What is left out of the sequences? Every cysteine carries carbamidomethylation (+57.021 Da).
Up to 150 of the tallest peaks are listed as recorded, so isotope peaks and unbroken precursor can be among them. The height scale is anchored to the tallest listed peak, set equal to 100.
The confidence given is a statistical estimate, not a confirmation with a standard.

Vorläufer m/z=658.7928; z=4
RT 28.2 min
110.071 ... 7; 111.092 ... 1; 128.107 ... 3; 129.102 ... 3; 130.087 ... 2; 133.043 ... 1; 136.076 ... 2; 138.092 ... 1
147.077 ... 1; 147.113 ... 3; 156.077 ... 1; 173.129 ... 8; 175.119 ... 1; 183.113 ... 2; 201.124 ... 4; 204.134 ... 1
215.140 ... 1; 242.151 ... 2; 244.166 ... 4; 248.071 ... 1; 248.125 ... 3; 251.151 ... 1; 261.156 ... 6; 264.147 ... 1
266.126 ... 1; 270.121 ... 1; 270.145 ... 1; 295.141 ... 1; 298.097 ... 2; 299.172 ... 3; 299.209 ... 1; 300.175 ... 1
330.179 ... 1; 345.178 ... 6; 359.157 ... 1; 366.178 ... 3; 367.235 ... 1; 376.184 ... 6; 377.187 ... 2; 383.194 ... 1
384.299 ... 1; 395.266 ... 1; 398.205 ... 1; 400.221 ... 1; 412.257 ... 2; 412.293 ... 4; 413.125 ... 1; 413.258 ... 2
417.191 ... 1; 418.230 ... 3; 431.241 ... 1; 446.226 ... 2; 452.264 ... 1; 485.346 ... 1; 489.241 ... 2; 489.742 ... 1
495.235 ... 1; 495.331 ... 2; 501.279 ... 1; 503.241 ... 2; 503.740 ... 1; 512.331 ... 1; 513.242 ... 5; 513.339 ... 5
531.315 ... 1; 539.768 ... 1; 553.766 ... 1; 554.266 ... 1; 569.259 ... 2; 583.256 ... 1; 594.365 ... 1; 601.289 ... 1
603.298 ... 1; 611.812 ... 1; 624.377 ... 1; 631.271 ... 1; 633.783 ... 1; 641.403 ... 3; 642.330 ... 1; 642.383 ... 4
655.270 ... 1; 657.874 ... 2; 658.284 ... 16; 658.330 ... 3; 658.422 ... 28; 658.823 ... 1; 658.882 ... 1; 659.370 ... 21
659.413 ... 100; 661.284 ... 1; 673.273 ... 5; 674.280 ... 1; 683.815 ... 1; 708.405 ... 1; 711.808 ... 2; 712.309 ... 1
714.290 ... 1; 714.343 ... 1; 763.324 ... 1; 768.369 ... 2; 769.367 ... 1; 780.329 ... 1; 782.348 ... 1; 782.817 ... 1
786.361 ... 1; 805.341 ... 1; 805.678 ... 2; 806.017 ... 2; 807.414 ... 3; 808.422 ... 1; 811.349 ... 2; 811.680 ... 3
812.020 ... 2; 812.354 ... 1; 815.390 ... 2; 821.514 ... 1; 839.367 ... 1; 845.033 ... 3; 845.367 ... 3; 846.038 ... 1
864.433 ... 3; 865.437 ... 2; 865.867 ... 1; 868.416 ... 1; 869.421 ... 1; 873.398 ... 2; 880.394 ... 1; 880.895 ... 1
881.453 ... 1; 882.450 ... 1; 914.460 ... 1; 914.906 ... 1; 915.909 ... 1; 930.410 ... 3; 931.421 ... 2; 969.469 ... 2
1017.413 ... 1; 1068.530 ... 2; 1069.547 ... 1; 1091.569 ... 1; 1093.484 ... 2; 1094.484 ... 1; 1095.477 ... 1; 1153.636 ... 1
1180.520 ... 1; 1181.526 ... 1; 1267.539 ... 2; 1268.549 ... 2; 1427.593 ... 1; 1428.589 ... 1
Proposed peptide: VTSGVRPGCPGHCSSYGSICHN[Deamidated]GGK [near certain]
Modifications: deamidation on N22
Formula: C106H166N36O37S3
Matched intensity: 26%
Protein's organism: Homo sapiens
Precursor neutral mass: 2631.142 Da
Peak identities: a2 = 173.129; imm(H) = 110.071; y3 = 261.156; y4 = 376.184; b4 = 345.178; y5 = 513.242; y6 = 673.273; b2 = 201.124; y23^3+ isotope = 811.680; y1-18 = 129.102; y1 = 147.113; y24^3+ isotope = 845.367; y9 = 930.410; y24^3+ = 845.033; y23^3+ = 811.349; imm(Y) = 136.076; y12 = 1267.539; y23^3+ 2nd isotope = 812.020; int(HC) = 298.097; y12 isotope = 1268.549; b11 = 1068.530; y10 = 1093.484; y9 isotope = 931.421; y1-17 = 130.087; y8 = 873.398; y4 isotope = 377.187; b2-18 = 183.113; y6 isotope = 674.280; b9 = 914.460; b17^2+ isotope = 880.895; y2 = 204.134; y10 isotope = 1094.484; b12^2+ = 603.298; imm(C(cam)) = 133.043; y7 = 786.361; y14^2+ = 782.817; b18-18^2+ = 914.906; y11 = 1180.520; int(CS) = 248.071; int(CHN[Deamidated]) = 413.125; y23^3+ 3rd isotope = 812.354; y11 isotope = 1181.526; b17^2+ = 880.394; y13^2+ = 714.290; y22^3+ = 782.348; y21^3+ = 763.324; b3-18 = 270.145; y4-17 = 359.157

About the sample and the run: Biological source: Homo sapiens. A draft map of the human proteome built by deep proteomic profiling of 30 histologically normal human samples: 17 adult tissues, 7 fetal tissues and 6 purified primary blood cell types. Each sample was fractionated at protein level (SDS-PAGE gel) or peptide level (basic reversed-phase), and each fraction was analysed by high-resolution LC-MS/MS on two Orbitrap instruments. Experimental condition: clinical group: histologically normal; time: adult; material: frontal cortex; extract: basic reversed-phase peptide fractionation; method: basic reversed-phase fractionation, LTQ Orbitrap Elite; fraction: 02. Digestion protease: trypsin. The technique used to fragment the peptides was HCD.